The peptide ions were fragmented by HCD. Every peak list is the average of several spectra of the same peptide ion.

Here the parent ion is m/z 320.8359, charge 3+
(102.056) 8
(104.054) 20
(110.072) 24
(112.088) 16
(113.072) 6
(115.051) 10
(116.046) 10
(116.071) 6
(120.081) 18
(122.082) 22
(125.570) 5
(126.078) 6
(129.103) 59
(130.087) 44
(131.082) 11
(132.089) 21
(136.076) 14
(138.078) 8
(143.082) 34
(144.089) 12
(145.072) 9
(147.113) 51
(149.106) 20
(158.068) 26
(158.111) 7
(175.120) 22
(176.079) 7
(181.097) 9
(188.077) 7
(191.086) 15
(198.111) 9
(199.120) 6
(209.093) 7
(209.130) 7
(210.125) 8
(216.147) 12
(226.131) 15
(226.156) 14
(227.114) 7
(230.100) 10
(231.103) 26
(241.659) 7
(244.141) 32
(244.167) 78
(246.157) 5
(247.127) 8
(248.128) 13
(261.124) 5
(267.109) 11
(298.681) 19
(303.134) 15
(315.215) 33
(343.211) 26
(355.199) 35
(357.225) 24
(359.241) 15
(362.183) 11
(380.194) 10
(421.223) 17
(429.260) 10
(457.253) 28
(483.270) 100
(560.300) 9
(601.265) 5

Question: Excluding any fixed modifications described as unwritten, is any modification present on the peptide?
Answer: No, none.

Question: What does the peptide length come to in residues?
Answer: 8 amino acid residues.

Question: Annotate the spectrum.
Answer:
  147.113 y1
  244.167 y2
  244.141 b2
  343.211 b3
  457.253 b4
  129.103 y1-H2O
  130.087 y1-NH3
  226.156 y2-H2O
  355.199 y3-H2O
  601.265 y5-NH3
  226.131 b2-H2O
  227.114 b2-NH3
  216.147 a2
  315.215 a3
  429.260 a4
  102.056 imm E
  104.054 imm M
  112.088 imm R-NH3

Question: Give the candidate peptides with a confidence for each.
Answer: RSVNMEPK
Estimated probability: 99%